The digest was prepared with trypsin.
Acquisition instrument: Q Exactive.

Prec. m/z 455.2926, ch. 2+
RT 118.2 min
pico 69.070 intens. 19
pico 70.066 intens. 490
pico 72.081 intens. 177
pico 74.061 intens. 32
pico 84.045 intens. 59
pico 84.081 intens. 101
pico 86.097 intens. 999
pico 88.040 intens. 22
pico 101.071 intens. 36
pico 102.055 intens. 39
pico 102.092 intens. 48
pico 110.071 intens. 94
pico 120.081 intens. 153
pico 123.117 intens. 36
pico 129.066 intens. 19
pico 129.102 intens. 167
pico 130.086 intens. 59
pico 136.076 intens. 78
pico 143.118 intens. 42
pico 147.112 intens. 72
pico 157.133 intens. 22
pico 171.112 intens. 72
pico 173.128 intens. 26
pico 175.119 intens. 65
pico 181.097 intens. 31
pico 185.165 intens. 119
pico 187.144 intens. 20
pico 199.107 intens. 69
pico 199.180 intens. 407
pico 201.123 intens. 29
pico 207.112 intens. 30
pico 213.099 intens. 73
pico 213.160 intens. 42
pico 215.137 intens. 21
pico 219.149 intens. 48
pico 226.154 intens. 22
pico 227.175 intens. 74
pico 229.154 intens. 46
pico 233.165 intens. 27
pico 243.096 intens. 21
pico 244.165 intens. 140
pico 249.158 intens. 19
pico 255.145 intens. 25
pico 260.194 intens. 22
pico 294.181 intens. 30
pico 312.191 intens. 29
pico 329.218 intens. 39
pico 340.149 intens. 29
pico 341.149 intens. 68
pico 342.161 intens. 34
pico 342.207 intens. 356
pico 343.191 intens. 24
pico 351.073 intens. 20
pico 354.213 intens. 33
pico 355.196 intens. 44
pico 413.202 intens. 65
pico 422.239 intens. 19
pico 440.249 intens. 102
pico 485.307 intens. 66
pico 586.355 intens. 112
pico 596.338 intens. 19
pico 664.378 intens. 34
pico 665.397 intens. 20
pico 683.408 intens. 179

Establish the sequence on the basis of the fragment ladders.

Charge 2+ and m/z 455.2926 put the neutral mass of the precursor at 908.571 Da.

y series, C-terminal residue first, counted from water plus a proton (19.018):
y1 147.112: +128.094 = K
y2 244.165: +97.053 = P
y4 485.307: +241.142 = a gap that could be L/I + Q
y5 586.355: +101.048 = T
y6 683.408: +97.053 = P
Beyond the last y ion, up to the whole peptide (MH+): 226.17 = a gap consistent with L/I + L/I

From these steps alone: {226.17}PT{241.142}PK.

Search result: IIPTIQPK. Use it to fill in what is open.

Gap 226.17 -> II (226.168)
Gap 241.142 -> IQ (241.143)
Total: 908.570 Da calculated, 908.571 Da from the precursor.

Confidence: confident, 99%
Annotated peaks: 147.11 [y1] | 244.17 [y2] | 485.31 [y4] | 586.36 [y5] | 683.41 [y6] | 342.21 [y6++] | 227.18 [b2] | 129.10 [y1-H2O] | 130.09 [y1-NH3] | 226.15 [y2-H2O] | 354.21 [y3-H2O] | 355.20 [y3-NH3] | 665.40 [y6-H2O] | 199.18 [a2] | 171.11 [internal-PT-CO] | 181.10 [internal-PT-H2O] | 187.14 [internal-TI-CO] | 199.11 [internal-PT] | 215.14 [internal-TI] | 294.18 [internal-IPT-H2O] | 312.19 [internal-IPT] | 440.25 [internal-PTIQ] | 70.07 [imm. P] | 74.06 [imm. T] | 84.05 [imm. Q-NH3] | 84.08 [imm. K-NH3] | 86.10 [imm. L/I] | 101.07 [imm. Q]